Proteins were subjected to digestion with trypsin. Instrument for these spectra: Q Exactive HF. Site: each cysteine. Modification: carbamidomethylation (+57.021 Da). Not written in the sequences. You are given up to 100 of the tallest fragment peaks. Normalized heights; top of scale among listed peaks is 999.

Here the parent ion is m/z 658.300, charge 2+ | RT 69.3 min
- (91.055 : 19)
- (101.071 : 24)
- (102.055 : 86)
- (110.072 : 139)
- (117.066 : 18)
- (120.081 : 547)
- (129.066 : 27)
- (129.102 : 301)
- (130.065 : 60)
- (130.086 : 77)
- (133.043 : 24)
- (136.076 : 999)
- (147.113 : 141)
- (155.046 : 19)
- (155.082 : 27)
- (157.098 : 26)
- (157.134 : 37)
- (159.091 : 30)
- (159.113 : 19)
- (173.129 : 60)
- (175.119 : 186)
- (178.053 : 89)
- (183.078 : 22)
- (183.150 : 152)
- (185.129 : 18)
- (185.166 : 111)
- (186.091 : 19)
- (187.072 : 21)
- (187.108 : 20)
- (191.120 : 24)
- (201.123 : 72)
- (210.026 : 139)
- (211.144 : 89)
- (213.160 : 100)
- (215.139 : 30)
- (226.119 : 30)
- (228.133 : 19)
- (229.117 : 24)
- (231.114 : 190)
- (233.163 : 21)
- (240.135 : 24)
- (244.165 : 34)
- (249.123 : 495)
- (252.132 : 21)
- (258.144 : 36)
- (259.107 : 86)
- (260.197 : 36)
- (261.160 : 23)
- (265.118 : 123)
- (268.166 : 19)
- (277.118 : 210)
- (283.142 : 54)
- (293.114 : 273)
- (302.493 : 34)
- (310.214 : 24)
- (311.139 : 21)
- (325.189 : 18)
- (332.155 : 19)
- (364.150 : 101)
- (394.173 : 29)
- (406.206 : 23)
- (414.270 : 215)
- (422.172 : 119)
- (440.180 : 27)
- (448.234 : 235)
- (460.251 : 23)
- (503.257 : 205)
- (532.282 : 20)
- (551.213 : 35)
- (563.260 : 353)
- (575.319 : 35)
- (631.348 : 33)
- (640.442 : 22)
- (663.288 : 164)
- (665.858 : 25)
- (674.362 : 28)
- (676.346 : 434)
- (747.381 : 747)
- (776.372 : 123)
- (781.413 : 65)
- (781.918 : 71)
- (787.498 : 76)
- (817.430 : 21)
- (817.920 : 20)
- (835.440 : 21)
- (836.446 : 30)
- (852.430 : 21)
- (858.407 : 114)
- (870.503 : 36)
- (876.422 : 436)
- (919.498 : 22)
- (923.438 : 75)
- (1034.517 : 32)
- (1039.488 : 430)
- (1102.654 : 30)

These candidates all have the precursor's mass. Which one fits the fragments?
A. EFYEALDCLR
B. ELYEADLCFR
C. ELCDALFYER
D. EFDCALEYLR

A: EFYEALDCLR. Matched b and y fragment ions: 9 for A, 1 for B, 1 for C and 3 for D.

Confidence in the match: 99%
Fragment matches:
y1+: 175.119
y3+: 448.234
y4+: 563.260
y5+: 676.346
y6+: 747.381
y7+: 876.422
y8+: 1039.488
b2+: 277.118
b3+: 440.180
y7-H2O+: 858.407
b2-H2O+: 259.107
b3-H2O+: 422.172
b4-H2O+: 551.213
a1+: 102.055
a2+: 249.123
internal AL-CO: 157.134
internal AL: 185.129
internal LD-CO: 201.123
internal LD: 229.117
internal YE-CO: 265.118
internal FY-CO: 283.142
internal YE: 293.114
internal FY: 311.139
internal YEA: 364.150
imm F: 120.081
imm C(cam): 133.043
imm Y: 136.076